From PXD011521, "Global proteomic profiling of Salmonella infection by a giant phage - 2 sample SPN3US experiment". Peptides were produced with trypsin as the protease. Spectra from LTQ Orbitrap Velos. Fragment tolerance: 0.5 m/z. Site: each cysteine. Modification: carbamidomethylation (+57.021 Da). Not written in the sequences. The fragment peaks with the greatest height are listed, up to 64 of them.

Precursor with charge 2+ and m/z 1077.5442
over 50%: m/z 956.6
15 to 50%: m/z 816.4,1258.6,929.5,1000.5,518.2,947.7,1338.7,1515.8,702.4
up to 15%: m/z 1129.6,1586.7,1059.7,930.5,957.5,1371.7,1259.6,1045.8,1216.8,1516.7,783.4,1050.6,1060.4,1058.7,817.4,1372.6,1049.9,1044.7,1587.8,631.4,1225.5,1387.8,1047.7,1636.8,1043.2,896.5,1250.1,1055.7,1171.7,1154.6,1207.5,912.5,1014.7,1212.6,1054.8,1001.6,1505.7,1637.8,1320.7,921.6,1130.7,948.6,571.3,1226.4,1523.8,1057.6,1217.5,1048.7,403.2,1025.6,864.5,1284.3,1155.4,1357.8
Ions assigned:
| m/z | ion |
|---|---|
| 403.2 | y3 |
| 518.2 | y4 |
| 631.4 | y5 |
| 702.4 | y6 |
| 816.4 | y7 |
| 929.5 | y8 |
| 1000.5 | y9 |
| 1129.6 | y10 |
| 1258.6 | y11 |
| 1371.7 | y12 |
| 1515.8 | y14 |
| 1586.7 | y15 |
| 956.6 | y18^2 |
| 783.4 | b8 |
| 896.5 | b9 |
| 1025.6 | b10 |
| 1154.6 | b11 |
| 1225.5 | b12 |
| 1338.7 | b13 |
| 1523.8 | b15 |
| 1636.8 | b16 |
| 912.5 | y8-17 |
| 947.7 | y18-18^2 |
| 1207.5 | b12-18 |
| 1320.7 | b13-18 |
| 1505.7 | b15-18 |
| 817.4 | y7 13C |
| 930.5 | y8 13C |
| 1001.6 | y9 13C |
| 1130.7 | y10 13C |
| 1155.4 | b11 13C |
| 1226.4 | b12 13C |
| 1259.6 | y11 13C |
| 1372.6 | y12 13C |
| 1516.7 | y14 13C |
| 1587.8 | y15 13C |
| 1637.8 | b16 13C |
Interpretation: EIPQ[+0.9840]VAGSLEEALNALDLDR
Reliability: highly likely
Precursor error: -5.3 ppm
Matched intensity: 71%
Bonds covered: 13 of 19
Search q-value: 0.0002
Measured neutral mass: 2153.074 Da
Order not shown by the fragments: E1-I2, P3-V5, G7-S8, L18-R20